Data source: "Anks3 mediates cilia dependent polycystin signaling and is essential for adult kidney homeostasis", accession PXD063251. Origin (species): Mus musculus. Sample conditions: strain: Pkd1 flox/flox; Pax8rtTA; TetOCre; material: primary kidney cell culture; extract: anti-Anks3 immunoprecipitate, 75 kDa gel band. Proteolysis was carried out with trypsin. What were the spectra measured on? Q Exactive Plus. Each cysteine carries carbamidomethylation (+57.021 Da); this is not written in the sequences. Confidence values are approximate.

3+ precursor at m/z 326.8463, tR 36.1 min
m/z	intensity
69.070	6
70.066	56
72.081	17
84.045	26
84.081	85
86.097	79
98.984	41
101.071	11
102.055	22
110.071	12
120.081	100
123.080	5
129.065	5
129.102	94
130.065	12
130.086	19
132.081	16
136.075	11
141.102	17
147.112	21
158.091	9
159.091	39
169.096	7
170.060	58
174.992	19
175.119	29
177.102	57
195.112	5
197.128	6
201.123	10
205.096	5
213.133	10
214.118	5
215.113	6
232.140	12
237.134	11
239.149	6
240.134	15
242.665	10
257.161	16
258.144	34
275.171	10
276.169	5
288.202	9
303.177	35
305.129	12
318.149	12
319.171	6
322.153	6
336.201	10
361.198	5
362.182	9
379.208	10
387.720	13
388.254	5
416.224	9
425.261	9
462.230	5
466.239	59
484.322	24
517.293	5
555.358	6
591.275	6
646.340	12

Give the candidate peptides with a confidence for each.
GFKEEIQK (prob. 99%)

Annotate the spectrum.
84.05: imm(E-H2O) | 84.08: imm(K-NH3) | 86.10: imm(L/I) | 101.07: imm(Q) | 102.06: imm(E) | 120.08: imm(F) | 129.10: y1-H2O | 130.09: y1-NH3 | 147.11: y1 | 158.09: b3-H2O++ | 177.10: a2 | 205.10: b2 | 257.16: y2-H2O | 258.14: y2-NH3 | 275.17: y2 | 379.21: y6-NH3++ | 387.72: y6++ | 388.25: y3 | 462.23: b4 | 517.29: y4 | 591.28: b5 | 646.34: y5